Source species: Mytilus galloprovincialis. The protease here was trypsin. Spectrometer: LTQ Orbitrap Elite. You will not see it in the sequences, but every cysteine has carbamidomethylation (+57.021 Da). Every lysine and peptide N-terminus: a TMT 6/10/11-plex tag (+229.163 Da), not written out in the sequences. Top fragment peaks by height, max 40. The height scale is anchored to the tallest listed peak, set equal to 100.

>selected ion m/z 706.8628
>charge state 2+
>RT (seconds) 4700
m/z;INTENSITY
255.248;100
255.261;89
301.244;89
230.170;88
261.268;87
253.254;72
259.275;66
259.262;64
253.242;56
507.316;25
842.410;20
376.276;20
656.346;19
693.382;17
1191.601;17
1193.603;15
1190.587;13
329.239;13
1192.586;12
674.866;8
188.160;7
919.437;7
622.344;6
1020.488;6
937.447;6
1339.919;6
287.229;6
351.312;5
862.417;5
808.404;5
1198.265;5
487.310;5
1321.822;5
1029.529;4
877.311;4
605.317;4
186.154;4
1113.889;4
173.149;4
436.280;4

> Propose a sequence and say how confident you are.
VM[+15.9949]EDADMK
Reliability: very high, 99%

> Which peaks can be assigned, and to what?
| m/z | ion |
|---|---|
| 230.170 | whole tag |
| 301.244 | a1+ |
| 329.239 | b1+ |
| 376.276 | y1+ |
| 507.316 | y2+ |
| 605.317 | b3+ |
| 622.344 | y3+ |
| 656.346 | b4-CH4SO+ |
| 674.866 | precursor-CH4SO++ |
| 693.382 | y4+ |
| 808.404 | y5+ |
| 842.410 | b6-CH4SO+ |
| 919.437 | y6-H2O+ |
| 937.447 | y6+ |
| 1020.488 | y7-CH4SO+ |

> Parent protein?
Endoplasmic reticulum chaperone BIP (MGAL_10B043700, A0A8B6DZ82), residues 395 to 402 (not unique: other genes encoding it, 1).